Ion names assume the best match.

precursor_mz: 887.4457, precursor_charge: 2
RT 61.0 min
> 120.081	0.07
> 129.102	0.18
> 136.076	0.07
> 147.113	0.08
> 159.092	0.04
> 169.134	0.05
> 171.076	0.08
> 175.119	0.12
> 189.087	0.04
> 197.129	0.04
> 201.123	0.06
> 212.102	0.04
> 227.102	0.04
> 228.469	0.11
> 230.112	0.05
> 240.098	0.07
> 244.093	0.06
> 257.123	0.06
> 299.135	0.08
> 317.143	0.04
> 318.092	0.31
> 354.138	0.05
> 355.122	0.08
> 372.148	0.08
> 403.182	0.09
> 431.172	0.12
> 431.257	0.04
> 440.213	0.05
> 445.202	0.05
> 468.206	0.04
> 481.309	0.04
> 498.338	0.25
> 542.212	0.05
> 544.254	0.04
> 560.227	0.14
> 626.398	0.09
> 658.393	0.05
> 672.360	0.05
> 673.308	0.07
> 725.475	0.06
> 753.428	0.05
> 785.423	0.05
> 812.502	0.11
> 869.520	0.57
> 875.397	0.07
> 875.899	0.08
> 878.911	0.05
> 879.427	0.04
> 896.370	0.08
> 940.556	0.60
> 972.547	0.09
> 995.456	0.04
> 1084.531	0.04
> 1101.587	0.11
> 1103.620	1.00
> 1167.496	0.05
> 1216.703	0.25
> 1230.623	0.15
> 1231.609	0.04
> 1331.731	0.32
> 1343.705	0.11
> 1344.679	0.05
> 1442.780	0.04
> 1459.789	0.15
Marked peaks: y1-18 (129.10) | y1 (147.11) | b3 (318.09) | a4 (403.18) | b4 (431.17) | y4 (431.26) | b5 (544.25) | y6 (658.39) | y12(2+) (672.36) | b6 (673.31) | y9 (972.55) | y10 (1101.59) | y11 (1230.62) | y12 (1343.71)
Best match: SDDILEEGEKNLGNIK, 99%
Modifications: none; Formula: C74H124N20O30; Theoretical neutral mass: 1772.8792 Da; Precursor error: -1.3 ppm; Protein: tRNA (guanine(27)-N(2))-dimethyltransferase (TRMT1L, Q7Z2T5); Position in protein: 337-352; Observed mass: 1772.877 Da; Residues the ladder does not order: S1-D3, G8-K10, N11-L12, G13-I15

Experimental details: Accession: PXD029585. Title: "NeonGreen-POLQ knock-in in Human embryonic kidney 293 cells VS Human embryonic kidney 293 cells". Sample source (organism): Homo sapiens. Experimental condition: strain: HEK-293T; material: nuclear extract; extract: mNeonGreen-Trap immunoprecipitation. Proteolytic enzyme: trypsin. Recorded with HCD fragmentation (instrument: Orbitrap Exploris 480).